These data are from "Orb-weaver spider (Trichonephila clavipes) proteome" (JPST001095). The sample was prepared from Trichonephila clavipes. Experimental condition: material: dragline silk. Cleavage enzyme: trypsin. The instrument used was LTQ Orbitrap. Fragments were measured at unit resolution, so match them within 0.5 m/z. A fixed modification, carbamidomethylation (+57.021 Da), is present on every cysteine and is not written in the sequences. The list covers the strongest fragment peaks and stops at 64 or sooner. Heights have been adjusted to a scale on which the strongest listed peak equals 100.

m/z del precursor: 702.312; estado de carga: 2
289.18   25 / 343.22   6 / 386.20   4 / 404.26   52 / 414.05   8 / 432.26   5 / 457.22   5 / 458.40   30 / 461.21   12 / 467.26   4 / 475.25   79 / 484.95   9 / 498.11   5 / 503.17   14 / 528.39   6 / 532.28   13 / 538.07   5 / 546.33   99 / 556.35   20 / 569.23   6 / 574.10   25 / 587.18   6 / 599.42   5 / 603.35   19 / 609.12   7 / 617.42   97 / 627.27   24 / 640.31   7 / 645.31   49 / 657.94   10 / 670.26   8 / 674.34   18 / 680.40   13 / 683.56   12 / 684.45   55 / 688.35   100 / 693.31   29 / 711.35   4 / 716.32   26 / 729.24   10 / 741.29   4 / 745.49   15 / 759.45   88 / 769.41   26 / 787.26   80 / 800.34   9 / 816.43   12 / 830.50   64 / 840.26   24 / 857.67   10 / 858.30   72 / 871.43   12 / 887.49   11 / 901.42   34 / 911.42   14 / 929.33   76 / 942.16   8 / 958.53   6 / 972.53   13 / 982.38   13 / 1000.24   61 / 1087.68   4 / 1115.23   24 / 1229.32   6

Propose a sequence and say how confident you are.
GGDSDAAAAAAAADGGR - 99%

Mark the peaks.
| m/z | ion |
|---|---|
| 688.35 | y8 |
| 546.33 | y6 |
| 617.42 | y7 |
| 759.45 | y9 |
| 787.26 | b10 |
| 475.25 | y5 |
| 929.33 | b12 |
| 858.30 | b11 |
| 830.50 | y10 |
| 1000.24 | b13 |
| 404.26 | y4 |
| 645.31 | b8 |
| 901.42 | y11 |
| 693.31 | precursor-18^2+ |
| 769.41 | b10-18 |
| 716.32 | b9 |
| 574.10 | b7 |
| 289.18 | y3 |
| 1115.23 | b14 |
| 840.26 | b11-18 |
| 627.27 | b8-18 |
| 556.35 | b7-18 |
| 911.42 | b12-18 |
| 503.17 | b6 |
| 972.53 | y12 |
| 982.38 | b13-18 |
| 670.26 | y8-18 |
| 414.05 | b5-18 |
| 1229.32 | b16 |
| 528.39 | y6-18 |
| 599.42 | y7-18 |
| 457.22 | y5-18 |
| 432.26 | b5 |
| 386.20 | y4-18 |
| 741.29 | y9-18 |

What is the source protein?
Major ampullate spidroin 3B variant 3 (MaSp3B3, A0A8X6WIM3), residues 621 to 637.